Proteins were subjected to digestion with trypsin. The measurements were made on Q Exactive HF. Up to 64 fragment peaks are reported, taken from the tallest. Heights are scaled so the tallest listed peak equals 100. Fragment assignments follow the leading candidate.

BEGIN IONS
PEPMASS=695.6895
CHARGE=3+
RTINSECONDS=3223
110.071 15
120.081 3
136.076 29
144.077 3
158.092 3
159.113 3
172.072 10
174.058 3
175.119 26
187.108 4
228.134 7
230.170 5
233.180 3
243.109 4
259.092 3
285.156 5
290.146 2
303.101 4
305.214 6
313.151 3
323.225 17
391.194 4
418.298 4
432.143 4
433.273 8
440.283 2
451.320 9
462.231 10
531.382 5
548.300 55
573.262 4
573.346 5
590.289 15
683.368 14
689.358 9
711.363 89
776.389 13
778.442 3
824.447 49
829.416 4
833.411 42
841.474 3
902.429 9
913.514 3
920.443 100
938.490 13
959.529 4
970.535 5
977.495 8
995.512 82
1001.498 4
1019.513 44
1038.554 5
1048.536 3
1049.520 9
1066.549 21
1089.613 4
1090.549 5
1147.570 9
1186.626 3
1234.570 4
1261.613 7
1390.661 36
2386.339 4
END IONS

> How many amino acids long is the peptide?
It has 17 residues.

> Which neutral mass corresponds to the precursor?
Using (m/z − 1.00728) × 3, the mass is 2084.047 Da.

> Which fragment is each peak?
mz,ion
175.119,y1+ +R
290.146,y2+ +D
391.194,y3+ +T
462.231,y4+ +A
590.289,y5+ +Q
689.358,y6+ +V
776.389,y7+ +S
833.411,y8+ +G
920.443,y9+ +S
1019.513,y10+ +V
1090.549,y11+ +A
1147.570,y12+ +G
1261.613,y13+ +N
433.273,b1+ +(+304.21)-Q
548.300,b2+ +D
711.363,b3+ +Y
824.447,b4+ +L
938.490,b5+ +N
995.512,b6+ +G
1066.549,b7+ +A
158.092,y1-NH3+
573.262,y5-NH3+
902.429,y9-H2O+
1001.498,y10-H2O+
977.495,b6-H2O+
1048.536,b7-H2O+
1049.520,b7-NH3+
683.368,a3+
1038.554,a7+
144.077,NG-CO internal
159.113,VS-CO internal
172.072,NG internal
187.108,VS internal
228.134,LN internal
243.109,NGA internal
285.156,LNG internal
136.076,imm(Y)
305.214,whole tag

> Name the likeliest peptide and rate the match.
1. (+304.21)-QDYLNGAVSGSVQATDR 99%

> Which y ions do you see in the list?
y1, y2, y3, y4, y5, y6, y7, y8, y9, y10, y11, y12 and y13.

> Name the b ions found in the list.
b1, b2, b3, b4, b5, b6 and b7.